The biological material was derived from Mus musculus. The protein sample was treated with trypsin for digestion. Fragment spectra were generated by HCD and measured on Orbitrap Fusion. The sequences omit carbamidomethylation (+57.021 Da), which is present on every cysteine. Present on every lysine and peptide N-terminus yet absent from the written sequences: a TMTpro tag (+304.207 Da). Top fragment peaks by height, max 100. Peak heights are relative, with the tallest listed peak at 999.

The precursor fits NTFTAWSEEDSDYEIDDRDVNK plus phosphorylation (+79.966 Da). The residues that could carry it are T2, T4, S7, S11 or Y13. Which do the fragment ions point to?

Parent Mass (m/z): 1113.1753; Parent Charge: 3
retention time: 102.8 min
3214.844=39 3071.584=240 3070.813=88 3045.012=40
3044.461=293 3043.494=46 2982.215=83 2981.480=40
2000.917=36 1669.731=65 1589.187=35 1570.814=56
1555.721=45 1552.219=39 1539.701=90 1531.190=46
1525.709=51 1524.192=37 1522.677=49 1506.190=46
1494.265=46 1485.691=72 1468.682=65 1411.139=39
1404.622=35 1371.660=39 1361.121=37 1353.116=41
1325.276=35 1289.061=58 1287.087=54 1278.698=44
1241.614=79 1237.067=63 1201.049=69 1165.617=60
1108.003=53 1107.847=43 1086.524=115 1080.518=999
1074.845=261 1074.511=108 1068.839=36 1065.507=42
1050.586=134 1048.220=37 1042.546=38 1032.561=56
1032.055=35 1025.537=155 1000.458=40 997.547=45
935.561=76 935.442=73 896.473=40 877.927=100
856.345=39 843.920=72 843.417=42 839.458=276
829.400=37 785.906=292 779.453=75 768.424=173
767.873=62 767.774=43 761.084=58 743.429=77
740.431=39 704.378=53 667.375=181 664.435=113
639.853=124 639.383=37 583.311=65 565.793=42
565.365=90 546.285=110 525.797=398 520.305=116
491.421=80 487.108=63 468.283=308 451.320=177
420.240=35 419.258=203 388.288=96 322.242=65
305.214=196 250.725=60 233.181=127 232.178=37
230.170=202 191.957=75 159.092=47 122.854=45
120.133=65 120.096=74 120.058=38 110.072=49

y10^2 at 785.906, y11^2 at 843.417 and y10 at 1570.814 can be explained by S11 but not by Y13. b8 at 1241.614 and b10 at 1485.691 can be explained by S11 but not by S7. The evidence from b4 at 768.424, b5 at 839.458 and b6 at 1025.537 fits S11 and not T4. Modified at S11: NTFTAWSEEDS[Phospho]DYEIDDRDVNK.

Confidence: 99%
Assigned peaks: imm(W) 159.092, cleaved tag 305.214, b1 419.258, y1 451.320, y5^2 468.283, b2 520.305, y6^2 525.797, y2 565.365, y7^2 583.311, a3 639.383, y8^2 639.853, y3 664.435, b3 667.375, y9^2 704.378, a4 740.431, b4 768.424, y4 779.453, y10^2 785.906, b5 839.458, y11^2 843.417, y11^2 13C 843.920, y12-98^2 877.927, y13-98^2 935.442, y5 935.561, a6 997.547, b6 1025.537, y6 1050.586, p-98^3 1080.518, y16-98^2 1108.003, y7 1165.617, y17-98^2 1201.049, b8 1241.614, y8 1278.698, y19-98^2 1287.087, y21-98^2 1411.139, b10 1485.691, y10 1570.814, b12-98 1669.731